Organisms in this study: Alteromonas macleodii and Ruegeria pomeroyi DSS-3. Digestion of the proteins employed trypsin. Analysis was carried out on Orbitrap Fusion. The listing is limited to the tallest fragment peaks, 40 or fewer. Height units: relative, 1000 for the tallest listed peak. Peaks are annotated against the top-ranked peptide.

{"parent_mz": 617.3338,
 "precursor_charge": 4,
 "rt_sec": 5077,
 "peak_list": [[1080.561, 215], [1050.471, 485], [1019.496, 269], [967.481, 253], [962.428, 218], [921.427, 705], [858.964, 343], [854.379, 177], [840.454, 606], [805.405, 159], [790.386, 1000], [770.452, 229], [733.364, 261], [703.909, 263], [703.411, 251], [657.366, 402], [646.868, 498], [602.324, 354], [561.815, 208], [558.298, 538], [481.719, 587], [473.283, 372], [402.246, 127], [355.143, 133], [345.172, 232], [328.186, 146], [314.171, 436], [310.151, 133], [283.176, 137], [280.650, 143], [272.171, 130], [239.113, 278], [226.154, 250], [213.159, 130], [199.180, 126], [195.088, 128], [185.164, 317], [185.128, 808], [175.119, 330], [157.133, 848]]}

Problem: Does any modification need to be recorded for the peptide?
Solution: No, none.

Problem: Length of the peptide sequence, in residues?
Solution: The peptide is 23 residues long.

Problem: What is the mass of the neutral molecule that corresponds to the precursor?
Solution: With 1.00728 as the proton mass, (m/z − 1.00728) × 4 = 2465.306 Da.

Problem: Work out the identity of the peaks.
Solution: 175.119 (y1); 239.113 (b2); 272.171 (y2); 280.650 (b5 2+); 283.176 (int. GPK); 310.151 (b3); 328.186 (int. DVL); 345.172 (b6 2+); 481.719 (b9 2+); 561.815 (y10 2+); 646.868 (y12 2+); 703.411 (y13 2+); 703.909 (y13 2+ M+1); 840.454 (y7); 962.428 (b9)

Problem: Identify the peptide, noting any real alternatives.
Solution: {"THALHEASDVLGLGPKPTQELPR": "99%"}
Apparently also in the isolation window: EIERNPDLLLVGQPTR, charge 3, m/z 617.34; its peaks: 558.298 (y5); 657.366 (y6); 770.452 (y7); 967.481 (b8); 1080.561 (b9)